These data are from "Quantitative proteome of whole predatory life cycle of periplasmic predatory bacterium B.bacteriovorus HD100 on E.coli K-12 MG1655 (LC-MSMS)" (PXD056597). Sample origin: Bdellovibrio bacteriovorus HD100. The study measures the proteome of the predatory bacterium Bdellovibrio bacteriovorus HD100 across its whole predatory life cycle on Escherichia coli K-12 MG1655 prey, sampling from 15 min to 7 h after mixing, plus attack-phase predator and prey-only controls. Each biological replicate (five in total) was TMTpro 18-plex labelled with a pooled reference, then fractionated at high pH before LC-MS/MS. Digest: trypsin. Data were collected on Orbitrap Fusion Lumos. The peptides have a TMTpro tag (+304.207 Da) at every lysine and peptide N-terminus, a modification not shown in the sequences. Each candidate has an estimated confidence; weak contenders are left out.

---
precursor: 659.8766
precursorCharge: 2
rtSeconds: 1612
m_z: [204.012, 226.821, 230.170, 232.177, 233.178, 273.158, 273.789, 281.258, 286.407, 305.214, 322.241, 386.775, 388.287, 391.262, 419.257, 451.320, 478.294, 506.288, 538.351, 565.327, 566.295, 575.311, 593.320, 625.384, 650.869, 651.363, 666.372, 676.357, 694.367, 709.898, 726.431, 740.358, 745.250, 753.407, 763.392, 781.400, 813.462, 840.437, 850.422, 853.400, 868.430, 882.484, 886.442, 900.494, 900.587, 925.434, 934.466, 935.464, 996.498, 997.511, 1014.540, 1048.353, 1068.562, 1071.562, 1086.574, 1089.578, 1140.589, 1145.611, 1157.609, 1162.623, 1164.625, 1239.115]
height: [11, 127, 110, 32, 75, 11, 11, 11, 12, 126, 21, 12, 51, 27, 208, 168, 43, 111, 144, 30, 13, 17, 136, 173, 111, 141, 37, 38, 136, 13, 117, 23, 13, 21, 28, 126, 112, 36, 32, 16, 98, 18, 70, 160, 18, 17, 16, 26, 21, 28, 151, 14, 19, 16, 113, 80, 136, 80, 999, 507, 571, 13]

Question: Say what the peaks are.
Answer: 419.257 b1 | 625.384 y3 | 451.320 y1 | 900.494 y6 | 538.351 y2 | 651.363 parent-NH3++ | 593.320 b3 | 694.367 b4 | 781.400 b5 | 305.214 intact tag | 726.431 y4 | 813.462 y5 | 506.288 b2 | 650.869 parent-H2O++ | 868.430 b6 | 478.294 a2 | 676.357 b4-H2O | 666.372 a4 | 840.437 a6 | 850.422 b6-H2O | 565.327 a3 | 763.392 b5-H2O | 391.262 a1 | 753.407 a5 | 882.484 y6-H2O | 575.311 b3-H2O

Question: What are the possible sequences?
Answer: NSSTSSK
Assignment confidence: secure
Other contenders: nothing close

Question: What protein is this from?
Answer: Outer membrane protein beta-barrel domain-containing protein (Bd3226, Q6MID6), residues 238 to 244.

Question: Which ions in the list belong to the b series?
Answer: b1, b2, b3, b4, b5 and b6.

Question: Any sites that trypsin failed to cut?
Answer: No missed sites.